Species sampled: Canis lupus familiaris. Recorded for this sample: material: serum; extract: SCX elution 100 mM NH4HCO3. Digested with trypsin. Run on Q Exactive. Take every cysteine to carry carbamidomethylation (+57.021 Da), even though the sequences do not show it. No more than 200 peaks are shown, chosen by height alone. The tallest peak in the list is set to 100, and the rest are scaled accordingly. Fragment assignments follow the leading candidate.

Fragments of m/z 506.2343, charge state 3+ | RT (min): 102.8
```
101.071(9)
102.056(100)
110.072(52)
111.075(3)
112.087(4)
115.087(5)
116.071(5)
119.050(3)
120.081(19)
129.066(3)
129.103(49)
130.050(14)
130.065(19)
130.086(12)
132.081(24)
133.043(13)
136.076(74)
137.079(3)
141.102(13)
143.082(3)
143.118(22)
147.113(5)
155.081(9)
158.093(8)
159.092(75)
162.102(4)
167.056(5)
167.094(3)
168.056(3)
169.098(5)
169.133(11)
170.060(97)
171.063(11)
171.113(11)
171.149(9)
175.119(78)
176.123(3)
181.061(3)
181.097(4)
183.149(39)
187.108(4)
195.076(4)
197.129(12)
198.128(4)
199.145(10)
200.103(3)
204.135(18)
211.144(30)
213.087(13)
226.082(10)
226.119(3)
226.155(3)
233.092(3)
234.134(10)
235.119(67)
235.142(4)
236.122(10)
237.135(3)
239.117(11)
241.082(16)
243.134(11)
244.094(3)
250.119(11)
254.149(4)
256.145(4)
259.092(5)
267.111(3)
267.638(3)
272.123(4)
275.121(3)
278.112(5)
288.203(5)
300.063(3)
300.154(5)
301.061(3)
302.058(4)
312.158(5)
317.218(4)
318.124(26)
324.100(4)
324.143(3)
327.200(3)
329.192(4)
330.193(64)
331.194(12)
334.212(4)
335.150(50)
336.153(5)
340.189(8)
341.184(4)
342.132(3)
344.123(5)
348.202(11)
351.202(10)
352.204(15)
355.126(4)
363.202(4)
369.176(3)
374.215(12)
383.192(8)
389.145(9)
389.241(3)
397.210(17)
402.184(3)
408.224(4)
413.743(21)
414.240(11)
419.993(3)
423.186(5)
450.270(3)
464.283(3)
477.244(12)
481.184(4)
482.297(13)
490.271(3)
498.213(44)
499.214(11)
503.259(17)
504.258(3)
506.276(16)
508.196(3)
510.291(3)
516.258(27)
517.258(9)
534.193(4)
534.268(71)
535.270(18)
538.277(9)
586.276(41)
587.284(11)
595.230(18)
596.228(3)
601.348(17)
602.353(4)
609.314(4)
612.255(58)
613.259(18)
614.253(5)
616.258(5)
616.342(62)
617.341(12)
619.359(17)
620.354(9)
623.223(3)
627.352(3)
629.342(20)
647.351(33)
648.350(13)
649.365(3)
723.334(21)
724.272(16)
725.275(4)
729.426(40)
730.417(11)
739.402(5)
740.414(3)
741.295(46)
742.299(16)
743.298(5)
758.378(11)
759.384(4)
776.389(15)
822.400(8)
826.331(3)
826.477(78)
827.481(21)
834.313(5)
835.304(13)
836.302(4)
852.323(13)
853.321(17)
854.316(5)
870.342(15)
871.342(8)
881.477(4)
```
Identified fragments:
y(1) +R	175.119
y(2) +C	335.150
y(3) +Y	498.213
y(4) +N	612.255
y(5) +E	741.295
y(6) +E	870.342
b(2) +HP	235.119
b(3) +L	348.202
b(4) +E	477.244
b(5) +G	534.268
b(5)^2	267.638
b(6) +L	647.351
b(7) +E	776.389
y(1)-NH3	158.093
y(2)-NH3	318.124
y(3)-NH3	481.184
y(4)-NH3	595.230
y(5)-NH3	724.272
y(6)-H2O	852.323
y(6)-NH3	853.321
b(3)-H2O	330.193
b(5)-H2O	516.258
b(6)-H2O	629.342
b(7)-H2O	758.378
a(5)	506.276
a(6)	619.359
GL-CO internal	143.118
GL internal	171.113
PL-CO internal	183.149
PL internal	211.144
EN-H2O internal	226.082
EE-H2O internal	241.082
LE internal	243.134
EN internal	244.094
NY-CO internal	250.119
EE internal	259.092
NY internal	278.112
LEG internal	300.154
YC internal	324.100
PLE internal	340.189
PLEG internal	397.210
PLEGL internal	510.291
E immonium	102.056
H immonium	110.072
R-NH3 immonium	112.087
C(cam) immonium	133.043
Y immonium	136.076
H immonium iso1	111.075
Y immonium iso1	137.079
y(1) iso1	176.123
b(2) iso1	236.122
b(3)-H2O iso1	331.194
y(2) iso1	336.153
y(3) iso1	499.214
b(5)-H2O iso1	517.258
b(5) iso1	535.270
y(4)-NH3 iso1	596.228
y(4) iso1	613.259
b(6) iso1	648.350
y(5)-NH3 iso1	725.275
y(5) iso1	742.299
y(5) iso2	743.298
b(7)-H2O iso1	759.384
y(6) iso1	871.342
Proposed sequence: HPLEGLEENYCR
ID confidence: 0.99
Modified residues: only the fixed ones | Molecular formula: C64H97N19O22S | Calculated mass: 1515.6776 Da | Mass error: +2.3 ppm | Residues the ladder does not order: H1-P2
Another precursor seems to contribute: VVQPDVAVAAGPVVHPCPGR, 4+, precursor 507.02. Ions: b(2) 199.145, b(3) 327.200, y(3) 329.192, y(5) 586.276, y(6) 723.334, y(7) 822.400